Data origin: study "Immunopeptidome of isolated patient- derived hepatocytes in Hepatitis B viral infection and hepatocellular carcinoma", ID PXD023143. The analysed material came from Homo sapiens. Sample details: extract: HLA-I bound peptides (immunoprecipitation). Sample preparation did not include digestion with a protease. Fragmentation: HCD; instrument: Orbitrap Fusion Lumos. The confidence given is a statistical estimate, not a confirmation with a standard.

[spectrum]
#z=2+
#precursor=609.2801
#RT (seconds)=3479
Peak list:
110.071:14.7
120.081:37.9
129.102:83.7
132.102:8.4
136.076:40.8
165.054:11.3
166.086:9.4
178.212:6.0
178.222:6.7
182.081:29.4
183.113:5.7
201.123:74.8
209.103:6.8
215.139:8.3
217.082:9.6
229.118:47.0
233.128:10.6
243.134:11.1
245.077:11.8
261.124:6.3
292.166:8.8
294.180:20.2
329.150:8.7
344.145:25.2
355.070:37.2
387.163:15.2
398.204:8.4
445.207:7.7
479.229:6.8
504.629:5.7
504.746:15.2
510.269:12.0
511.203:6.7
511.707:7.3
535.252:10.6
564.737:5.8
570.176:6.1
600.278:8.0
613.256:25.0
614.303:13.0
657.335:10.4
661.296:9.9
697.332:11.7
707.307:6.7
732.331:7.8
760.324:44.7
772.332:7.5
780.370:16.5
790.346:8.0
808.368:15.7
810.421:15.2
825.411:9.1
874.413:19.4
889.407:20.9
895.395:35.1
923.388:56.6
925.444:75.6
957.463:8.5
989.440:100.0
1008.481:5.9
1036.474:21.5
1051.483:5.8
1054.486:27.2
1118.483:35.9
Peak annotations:
ion	m/z
y1 +Y	182.081
y2 +F	329.150
y6	874.413
y7 +D	989.440
y8 +E	1118.483
b2 +VE	229.118
b3 +D	344.145
b7	889.407
b7²⁺	445.207
b8 +F	1036.474
y5-CH4SO	697.332
y7-CH4SO	925.444
y8-CH4SO	1054.486
b7-CH4SO	825.411
a2	201.123
a8	1008.481
p-H2O²⁺	600.278
F immonium	120.081
Y immonium	136.076
Candidate: VEDLM[+15.9949]REFY (confidence 0.99)
Formula: C54H80N12O18S; Calculated mass: 1216.5434 Da; Mass error: +1.8 ppm; Matched intensity: 48%; Backbone bonds with an ion: 5 of 8; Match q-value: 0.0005; Precursor neutral mass: 1216.546 Da; Residues the ladder does not order: L4-E7